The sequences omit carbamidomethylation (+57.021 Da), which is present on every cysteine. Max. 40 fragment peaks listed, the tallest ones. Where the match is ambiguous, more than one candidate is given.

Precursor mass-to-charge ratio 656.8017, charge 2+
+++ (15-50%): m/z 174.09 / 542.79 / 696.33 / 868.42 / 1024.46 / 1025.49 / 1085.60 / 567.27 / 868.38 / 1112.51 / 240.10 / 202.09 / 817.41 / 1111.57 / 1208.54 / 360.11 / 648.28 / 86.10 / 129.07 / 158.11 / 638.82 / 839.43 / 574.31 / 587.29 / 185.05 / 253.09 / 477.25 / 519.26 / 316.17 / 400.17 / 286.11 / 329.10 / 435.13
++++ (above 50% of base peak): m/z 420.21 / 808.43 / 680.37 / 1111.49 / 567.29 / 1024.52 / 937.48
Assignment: NSSSEQLFSSAR
Confidence: 99%
Mods: none
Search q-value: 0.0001
Protein match: Cell division cycle-associated 7-like protein (CDCA7L, Q96GN5)
Protein positions: 160-171
Assignments:
a2	174.09
b2-NH3	185.05
b2	202.09
y3-NH3	316.17
y4	420.21
y5	567.29
y6	680.37
y7	808.43
y8	937.48
y9	1024.52
y10	1111.57

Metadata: The analysed material came from Homo sapiens. Sample details: strain: induced pluripotent stem cell line 606A1, passage 46; material: cell lysate. The protein sample was treated with trypsin for digestion. Instrument = TripleTOF 5600.